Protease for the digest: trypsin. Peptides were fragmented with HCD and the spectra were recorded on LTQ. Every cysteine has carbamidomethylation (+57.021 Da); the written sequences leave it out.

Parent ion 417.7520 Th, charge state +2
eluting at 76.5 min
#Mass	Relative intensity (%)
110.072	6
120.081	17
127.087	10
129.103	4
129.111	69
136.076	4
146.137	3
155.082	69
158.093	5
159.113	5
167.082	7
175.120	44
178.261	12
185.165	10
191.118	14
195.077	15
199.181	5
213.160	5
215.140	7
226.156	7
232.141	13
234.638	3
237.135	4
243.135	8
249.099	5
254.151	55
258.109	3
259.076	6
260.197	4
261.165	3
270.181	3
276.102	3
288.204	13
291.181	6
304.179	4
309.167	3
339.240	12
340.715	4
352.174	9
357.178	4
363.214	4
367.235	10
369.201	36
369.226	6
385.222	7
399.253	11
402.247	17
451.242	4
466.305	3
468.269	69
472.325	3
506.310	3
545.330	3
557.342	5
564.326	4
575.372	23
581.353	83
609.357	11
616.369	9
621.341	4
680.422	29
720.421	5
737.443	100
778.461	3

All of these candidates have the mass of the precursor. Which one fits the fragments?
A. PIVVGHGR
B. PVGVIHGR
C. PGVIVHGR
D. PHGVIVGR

PGVIVHGR, choice C.

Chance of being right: 0.99
Peak labels:
737.443 → y7+
581.353 → y5+
155.082 → b2+
468.269 → y4+
254.151 → b3+
175.120 → y1+
369.201 → y3+
680.422 → y6+
232.141 → y2+
339.240 → a4+
367.235 → b4+
185.165 → int(VI-CO)
127.087 → a2+
352.174 → y3-NH3+
226.156 → a3+
369.226 → y7++
291.181 → y5++
110.072 → imm H
213.160 → int(VI)
720.421 → y7-NH3+
158.093 → y1-NH3+
237.135 → int(VH)
564.326 → y5-NH3+
340.715 → y6++
451.242 → y4-NH3+
270.181 → int(GVI)
234.638 → y4++
466.305 → b5+